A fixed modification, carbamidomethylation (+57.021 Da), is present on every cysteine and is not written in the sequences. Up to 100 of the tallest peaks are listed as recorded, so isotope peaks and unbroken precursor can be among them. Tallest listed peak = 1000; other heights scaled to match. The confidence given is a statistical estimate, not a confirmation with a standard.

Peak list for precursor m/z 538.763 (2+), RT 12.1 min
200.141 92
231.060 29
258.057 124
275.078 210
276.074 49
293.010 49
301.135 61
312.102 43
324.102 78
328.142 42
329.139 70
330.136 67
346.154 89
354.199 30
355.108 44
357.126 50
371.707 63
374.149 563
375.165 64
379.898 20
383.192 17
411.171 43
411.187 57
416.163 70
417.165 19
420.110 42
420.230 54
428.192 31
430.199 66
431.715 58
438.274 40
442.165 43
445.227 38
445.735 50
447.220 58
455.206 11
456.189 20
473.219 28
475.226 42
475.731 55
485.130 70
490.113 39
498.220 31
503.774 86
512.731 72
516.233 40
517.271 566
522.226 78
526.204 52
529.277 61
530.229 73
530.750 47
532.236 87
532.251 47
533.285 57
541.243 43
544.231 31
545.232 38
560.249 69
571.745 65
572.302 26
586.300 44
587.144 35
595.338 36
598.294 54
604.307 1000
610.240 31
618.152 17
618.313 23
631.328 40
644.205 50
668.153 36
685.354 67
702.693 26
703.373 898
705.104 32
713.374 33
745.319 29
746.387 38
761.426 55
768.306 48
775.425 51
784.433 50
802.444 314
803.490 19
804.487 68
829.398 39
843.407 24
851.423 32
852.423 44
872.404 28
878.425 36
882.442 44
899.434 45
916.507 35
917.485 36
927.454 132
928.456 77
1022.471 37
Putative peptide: CNVVSPGSTR
Confidence: 90%
Modified residues: only the fixed ones | Calculated monoisotopic mass: 1075.5080 Da | Explained intensity: 52% | Backbone bonds with an ion: 4 of 9 | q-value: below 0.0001 | Taxon: Brucella abortus | Precursor neutral mass: 1075.511 Da | Stretches of unproven order: C1-N2, P6-R10
Fragment ions: y5 (517.27), y6 (604.31), y7 (703.37), y8 (802.44), b2 (275.08), b3 (374.15), b4 (473.22), b5 (560.25), y6-H2O (586.30), y7-H2O (685.35), y8-H2O (784.43), b2-NH3 (258.06), b3-NH3 (357.13), b4-H2O (455.21), b4-NH3 (456.19), a3 (346.15), a5 (532.25)

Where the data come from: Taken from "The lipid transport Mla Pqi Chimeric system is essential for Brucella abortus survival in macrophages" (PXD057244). Source species: Brucella abortus. The sample: material: cell lysate; extract: Strep-tag affinity pull-down of MpcA (MagStrep XT beads). The protein sample was treated with trypsin for digestion. The instrument used was timsTOF Pro.